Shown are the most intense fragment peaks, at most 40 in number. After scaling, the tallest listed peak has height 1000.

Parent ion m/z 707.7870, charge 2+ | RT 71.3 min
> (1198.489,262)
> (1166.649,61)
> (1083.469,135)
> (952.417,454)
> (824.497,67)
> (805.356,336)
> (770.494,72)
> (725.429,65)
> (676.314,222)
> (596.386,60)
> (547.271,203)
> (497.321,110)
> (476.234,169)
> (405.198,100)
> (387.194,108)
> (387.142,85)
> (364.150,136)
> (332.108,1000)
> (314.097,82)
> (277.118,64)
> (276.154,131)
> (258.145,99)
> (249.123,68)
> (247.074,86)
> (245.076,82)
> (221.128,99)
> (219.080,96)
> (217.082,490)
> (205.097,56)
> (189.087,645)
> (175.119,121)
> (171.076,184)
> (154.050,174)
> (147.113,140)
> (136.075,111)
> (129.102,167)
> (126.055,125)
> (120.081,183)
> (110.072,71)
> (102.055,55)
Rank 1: SEDMFEEAAEEK - very strong, 99%
Precursor mass error: -0.8 ppm
Explained intensity: 76%
From protein: Large ribosomal subunit protein eL6 (NEMVEDRAFT_v1g236919, A7S4S4)
Measured neutral mass: 1413.559 Da
Annotated peaks: 147.113 [y1]; 276.154 [y2]; 405.198 [y3]; 476.234 [y4]; 547.271 [y5]; 676.314 [y6]; 805.356 [y7]; 952.417 [y8]; 1083.469 [y9]; 1198.489 [y10]; 217.082 [b2]; 332.108 [b3]; 129.102 [y1-H2O]; 258.145 [y2-H2O]; 314.097 [b3-H2O]; 189.087 [a2]; 219.080 [int DM-CO]; 245.076 [int ED]; 247.074 [int DM]; 249.123 [int FE-CO]; 277.118 [int FE]; 102.055 [immonium E]; 120.081 [immonium F]

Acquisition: Sample species: Nematostella vectensis. The sample was digested using trypsin. These are HCD spectra acquired on Q Exactive.